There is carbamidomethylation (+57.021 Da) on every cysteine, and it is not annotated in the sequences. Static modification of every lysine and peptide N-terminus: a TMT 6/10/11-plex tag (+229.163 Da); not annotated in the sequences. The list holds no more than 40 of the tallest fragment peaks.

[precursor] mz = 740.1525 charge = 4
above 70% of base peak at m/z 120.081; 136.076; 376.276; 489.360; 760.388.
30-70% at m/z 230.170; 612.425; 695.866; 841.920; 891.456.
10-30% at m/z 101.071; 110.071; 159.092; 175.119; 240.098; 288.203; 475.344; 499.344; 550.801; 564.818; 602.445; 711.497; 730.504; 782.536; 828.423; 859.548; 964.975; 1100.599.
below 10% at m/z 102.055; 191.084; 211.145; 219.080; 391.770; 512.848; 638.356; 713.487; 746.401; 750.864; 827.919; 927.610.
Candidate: KEPAEDFDEYVM(+15.99)AVEQIIK
Posterior probability: 99%
Other contenders: none
Explained intensity: 72%
Precursor neutral mass: 2956.581 Da
Assigned peaks: immonium Q (101.07) | immonium E (102.06) | immonium F (120.08) | immonium Y (136.08) | internal M(+15.99)A-28 (191.08) | internal M(+15.99)A (219.08) | intact tag (230.17) | y1 (376.28) | y2 (489.36) | b6^2+ (564.82) | y3 (602.45) | b7^2+ (638.36) | b8^2+ (695.87) | y4 (730.50) | b9^2+ (760.39) | b10^2+ (841.92) | y5 (859.55) | b11^2+ (891.46) | b12^2+ (964.98)

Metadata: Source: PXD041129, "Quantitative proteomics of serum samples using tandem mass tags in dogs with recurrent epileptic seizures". The biological material was derived from Canis lupus. The sample: material: serum. Proteolytic enzyme: trypsin. Spectra from Q Exactive.